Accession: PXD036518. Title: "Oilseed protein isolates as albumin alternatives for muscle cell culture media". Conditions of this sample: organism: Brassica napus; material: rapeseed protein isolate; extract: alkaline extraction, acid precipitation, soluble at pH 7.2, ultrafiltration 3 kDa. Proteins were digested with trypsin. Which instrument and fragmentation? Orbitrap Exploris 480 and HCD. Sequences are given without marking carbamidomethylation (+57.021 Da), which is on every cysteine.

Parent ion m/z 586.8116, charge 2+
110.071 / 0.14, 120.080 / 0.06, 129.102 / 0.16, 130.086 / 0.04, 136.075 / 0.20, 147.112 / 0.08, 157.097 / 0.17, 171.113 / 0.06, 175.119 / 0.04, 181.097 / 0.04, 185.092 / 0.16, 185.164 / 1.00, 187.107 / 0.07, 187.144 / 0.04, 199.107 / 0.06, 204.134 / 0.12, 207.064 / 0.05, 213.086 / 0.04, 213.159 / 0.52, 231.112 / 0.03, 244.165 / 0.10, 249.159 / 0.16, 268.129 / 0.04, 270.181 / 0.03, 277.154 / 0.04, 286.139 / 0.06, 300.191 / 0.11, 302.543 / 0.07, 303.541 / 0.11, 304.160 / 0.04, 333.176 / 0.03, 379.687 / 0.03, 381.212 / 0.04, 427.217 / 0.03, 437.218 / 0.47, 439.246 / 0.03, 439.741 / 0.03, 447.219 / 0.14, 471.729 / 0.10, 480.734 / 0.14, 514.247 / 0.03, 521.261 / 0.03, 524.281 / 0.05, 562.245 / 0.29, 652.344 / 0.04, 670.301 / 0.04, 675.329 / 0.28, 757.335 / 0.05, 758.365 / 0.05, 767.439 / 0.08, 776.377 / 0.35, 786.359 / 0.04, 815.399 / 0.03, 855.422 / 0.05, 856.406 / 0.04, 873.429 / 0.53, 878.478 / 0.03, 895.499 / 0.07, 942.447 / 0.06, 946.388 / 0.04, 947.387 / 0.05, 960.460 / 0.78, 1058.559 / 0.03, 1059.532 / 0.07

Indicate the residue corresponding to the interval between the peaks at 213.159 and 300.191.
The gap amounts to 87.032; the matching residue is serine (S) at residue mass 87.032.

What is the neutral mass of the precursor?
Take the m/z, subtract 1.00728, multiply what remains by 2, and you get 1171.609 Da.

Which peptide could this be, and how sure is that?
* LVSPTIDNEGK: very strong, 99%

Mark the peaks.
129.102 = y1-H2O, 130.086 = y1-NH3, 147.112 = y1, 157.097 = int. SP-CO, 171.113 = int. PT-CO, 181.097 = int. PT-H2O, 185.092 = int. SP, 185.164 = a2, 187.107 = y2-NH3, 199.107 = int. PT, 204.134 = y2, 213.159 = b2, 268.129 = int. SPT-H2O, 286.139 = int. SPT, 300.191 = b3, 333.176 = y3, 379.687 = y7-H2O++, 427.217 = int. PTID, 437.218 = y8++, 447.219 = y4, 471.729 = y9-H2O++, 480.734 = y9++, 521.261 = y10-H2O++, 562.245 = y5, 670.301 = int. PTIDNE, 675.329 = y6, 758.365 = y7-H2O, 776.377 = y7, 855.422 = y8-H2O, 856.406 = y8-NH3, 873.429 = y8, 942.447 = y9-H2O, 960.460 = y9, 1059.532 = y10
Probably co-isolated: IYQTATHLPK (2+), giving 244.165 = y2, 277.154 = b2, 767.439 = y7, 815.399 = b7, 895.499 = y8, 1058.559 = y9